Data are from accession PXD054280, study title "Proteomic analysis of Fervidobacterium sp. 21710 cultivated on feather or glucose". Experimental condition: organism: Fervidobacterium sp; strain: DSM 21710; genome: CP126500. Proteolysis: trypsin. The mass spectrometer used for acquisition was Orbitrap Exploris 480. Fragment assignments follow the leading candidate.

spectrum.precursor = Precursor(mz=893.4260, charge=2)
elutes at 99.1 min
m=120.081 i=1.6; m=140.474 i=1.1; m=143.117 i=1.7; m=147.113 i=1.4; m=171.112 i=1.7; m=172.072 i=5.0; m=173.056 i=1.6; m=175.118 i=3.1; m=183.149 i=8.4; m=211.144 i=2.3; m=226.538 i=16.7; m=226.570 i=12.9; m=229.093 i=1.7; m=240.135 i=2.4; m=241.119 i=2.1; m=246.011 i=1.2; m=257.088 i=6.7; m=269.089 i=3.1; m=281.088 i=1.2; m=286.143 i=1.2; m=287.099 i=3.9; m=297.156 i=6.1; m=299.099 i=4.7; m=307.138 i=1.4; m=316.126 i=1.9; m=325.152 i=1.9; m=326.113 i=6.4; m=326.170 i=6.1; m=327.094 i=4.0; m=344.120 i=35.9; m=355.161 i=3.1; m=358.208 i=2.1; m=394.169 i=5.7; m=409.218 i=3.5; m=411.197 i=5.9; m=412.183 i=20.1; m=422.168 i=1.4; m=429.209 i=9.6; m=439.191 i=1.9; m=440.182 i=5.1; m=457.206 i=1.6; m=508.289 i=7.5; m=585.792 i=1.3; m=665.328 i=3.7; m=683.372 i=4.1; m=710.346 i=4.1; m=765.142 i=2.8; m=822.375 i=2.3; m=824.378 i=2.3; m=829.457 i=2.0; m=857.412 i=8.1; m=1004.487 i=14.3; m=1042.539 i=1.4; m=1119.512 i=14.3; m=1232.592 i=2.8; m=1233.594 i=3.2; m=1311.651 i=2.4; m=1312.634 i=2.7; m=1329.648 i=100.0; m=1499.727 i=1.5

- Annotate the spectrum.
  immonium F 120.081, int. GI-CO 143.117, int. GI 171.112, int. GN 172.072, b2 173.056, y1 175.118, int. IP-CO 183.149, int. IP 211.144, int. GNG 229.093, b3-H2O 269.089, b3 287.099, a4 316.126, b4-H2O 326.113, int. PLD 326.170, b4-NH3 327.094, b4 344.120, y3 409.218, a5 429.209, b5-H2O 439.191, b5-NH3 440.182, b5 457.206, y4 508.289, y11++ 665.328, y6 710.346, y7 857.412, y8 1004.487, y9 1119.512, y10 1232.592, y10 13C 1233.594, y11-H2O 1311.651, y11-NH3 1312.634, y11 1329.648

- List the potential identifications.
    DGNGIPLDFFSDVYAR 0.99

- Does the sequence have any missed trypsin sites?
  Zero.

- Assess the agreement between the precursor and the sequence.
  The theoretical value, m/z 893.4258, yields a relative error of +0.3 ppm.

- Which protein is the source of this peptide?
  ABC transporter substrate-binding protein (ENT78_03005, A0A7V4KCE9, Fervidobacterium pennivorans), residues 359 to 374; it is shared, with other genes numbering 2.

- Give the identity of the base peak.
  That peak, m/z 1329.648, is y11: the last 11 residues (PLDFFSDVYAR), charge 1+.